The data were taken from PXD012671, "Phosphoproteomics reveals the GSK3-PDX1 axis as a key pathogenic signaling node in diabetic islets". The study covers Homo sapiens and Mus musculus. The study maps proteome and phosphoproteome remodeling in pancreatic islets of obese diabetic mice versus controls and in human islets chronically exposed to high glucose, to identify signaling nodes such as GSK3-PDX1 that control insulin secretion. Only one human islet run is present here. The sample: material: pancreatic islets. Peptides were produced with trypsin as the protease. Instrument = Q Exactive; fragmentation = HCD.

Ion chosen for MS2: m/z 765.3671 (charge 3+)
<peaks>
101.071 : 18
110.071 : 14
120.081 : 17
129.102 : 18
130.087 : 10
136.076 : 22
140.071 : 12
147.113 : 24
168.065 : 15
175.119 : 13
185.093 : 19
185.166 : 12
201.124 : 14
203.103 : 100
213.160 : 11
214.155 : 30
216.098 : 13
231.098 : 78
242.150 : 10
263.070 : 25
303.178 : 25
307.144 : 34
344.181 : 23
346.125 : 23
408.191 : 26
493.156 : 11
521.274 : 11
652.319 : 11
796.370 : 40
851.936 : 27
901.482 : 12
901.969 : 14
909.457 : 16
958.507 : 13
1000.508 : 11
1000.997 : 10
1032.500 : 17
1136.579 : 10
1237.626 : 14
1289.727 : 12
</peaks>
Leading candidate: TEDM[Oxidation]VSQLHTNLLGSMLTC[Carbamidomethyl]K - 0.99
Chemical formula: C94H160N26O34S3
Monoisotopic mass: 2293.0752 Da
Backbone bonds with an ion: 13 of 19
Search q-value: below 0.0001
Source protein: 3-oxoacyl-[acyl-carrier-protein] reductase (CBR4, Q8N4T8)
Position in protein: 97-116
Order not fixed by the main ion series: T1-E2, S6-H9, N11-L12, G14-S15
Fragment assignments:
- 203.10: a2+
- 231.10: b2+
- 796.37: y7+
- 307.14: y2+
- 214.16: internal-QL-CO
- 851.94: y15++
- 408.19: y3+
- 263.07: internal-DM[Oxidation]
- 147.11: y1+
- 346.13: b3+
- 101.07: immonium Q
- 129.10: y1-H2O+
- 1032.50: y18++
- 909.46: y8+
- 110.07: immonium H
- 1237.63: y11+
- 216.10: internal-SQ
- 493.16: b4+
- 521.27: y4+
- 652.32: y5+
- 130.09: y1-NH3+
- 1136.58: y10+
- 242.15: internal-QL